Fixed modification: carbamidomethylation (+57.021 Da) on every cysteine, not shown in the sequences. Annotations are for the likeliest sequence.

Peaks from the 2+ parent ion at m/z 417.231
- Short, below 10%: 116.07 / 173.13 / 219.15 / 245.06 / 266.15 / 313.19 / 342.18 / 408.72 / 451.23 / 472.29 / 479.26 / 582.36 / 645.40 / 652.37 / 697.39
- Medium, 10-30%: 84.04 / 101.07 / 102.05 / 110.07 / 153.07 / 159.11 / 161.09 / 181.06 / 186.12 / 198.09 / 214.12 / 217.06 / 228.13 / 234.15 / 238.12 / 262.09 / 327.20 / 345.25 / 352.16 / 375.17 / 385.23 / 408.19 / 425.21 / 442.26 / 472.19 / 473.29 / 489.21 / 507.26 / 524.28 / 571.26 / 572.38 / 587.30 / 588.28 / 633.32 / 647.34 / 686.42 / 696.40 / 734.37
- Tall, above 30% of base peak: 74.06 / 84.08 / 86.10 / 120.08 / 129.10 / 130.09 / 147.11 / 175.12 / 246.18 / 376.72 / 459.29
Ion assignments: [(84.08, "Imm-K-NH3"), (86.10, "Imm-L/I"), (129.10, "y1-H2O"), (130.09, "y1-NH3"), (147.11, "y1"), (198.09, "b2-CH4SO"), (245.06, "b2-NH3"), (246.18, "y2"), (262.09, "b2"), (313.19, "internal NVV"), (327.20, "internal LNV"), (342.18, "internal NLN"), (345.25, "y3"), (375.17, "b3"), (385.23, "prec-CH4SO++"), (408.72, "prec-NH3++"), (425.21, "b4-CH4SO"), (442.26, "y4-NH3"), (459.29, "y4"), (472.19, "b4-NH3"), (489.21, "b4"), (524.28, "b5-CH4SO"), (571.26, "b5-NH3"), (572.38, "y5"), (588.28, "b5"), (686.42, "y6")]
Peptide: M[Oxidation]NLNVVK
Certainty: 0.99
Runners-up: none
Bonds covered: 6 of 6 | From protein: RNA recognition motif-containing protein (TGME49_236540, S8EZK4) | Organism: Toxoplasma gondii | Order not fixed by the main ion series: none

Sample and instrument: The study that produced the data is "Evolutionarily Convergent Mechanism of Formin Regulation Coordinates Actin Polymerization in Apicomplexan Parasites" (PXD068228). The sample material stems from Toxoplasma gondii ME49. The sample: strain: ME49; extract: in-gel tryptic digest. Protease for the digest: trypsin. Acquisition was done on Orbitrap Eclipse.